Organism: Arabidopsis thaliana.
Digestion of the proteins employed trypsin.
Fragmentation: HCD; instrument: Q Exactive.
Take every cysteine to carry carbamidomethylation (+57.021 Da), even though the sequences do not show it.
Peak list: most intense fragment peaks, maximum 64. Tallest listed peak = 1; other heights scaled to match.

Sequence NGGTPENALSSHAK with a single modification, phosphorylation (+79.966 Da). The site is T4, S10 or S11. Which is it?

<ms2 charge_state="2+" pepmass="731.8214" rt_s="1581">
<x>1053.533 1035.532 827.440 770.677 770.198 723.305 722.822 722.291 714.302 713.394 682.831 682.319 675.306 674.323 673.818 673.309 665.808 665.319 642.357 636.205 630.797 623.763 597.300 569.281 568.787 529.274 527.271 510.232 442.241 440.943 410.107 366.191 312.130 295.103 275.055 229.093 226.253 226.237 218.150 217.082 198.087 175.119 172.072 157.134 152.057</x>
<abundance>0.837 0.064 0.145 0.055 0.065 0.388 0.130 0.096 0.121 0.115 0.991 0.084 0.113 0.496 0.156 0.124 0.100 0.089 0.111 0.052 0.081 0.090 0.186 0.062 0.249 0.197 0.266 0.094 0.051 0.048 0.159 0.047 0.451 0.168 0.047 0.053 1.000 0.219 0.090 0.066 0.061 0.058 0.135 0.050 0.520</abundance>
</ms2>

T4, not S10, is consistent with y10++ at 527.271, y5 at 529.274 and y10 at 1053.533. With the modification on T4 there is a fit to y10++ at 527.271, y5 at 529.274 and y10 at 1053.533; with it on S11 there is not. The modification is assigned to T4: NGGT[+79.9663]PENALSSHAK.

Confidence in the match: firm, 99%
Peaks accounted for:
mz,ion
172.07,b2
218.15,y2
229.09,b3
312.13,b4-H3PO4
410.11,b4
442.24,y4
527.27,y10++
529.27,y5
568.79,y11-H3PO4++
597.30,y12-H3PO4++
636.21,b6
642.36,y6
682.83,precursor-H3PO4++
713.39,y7
722.82,precursor-H2O++
723.31,precursor-NH3++
827.44,y8
1035.53,y10-H2O
1053.53,y10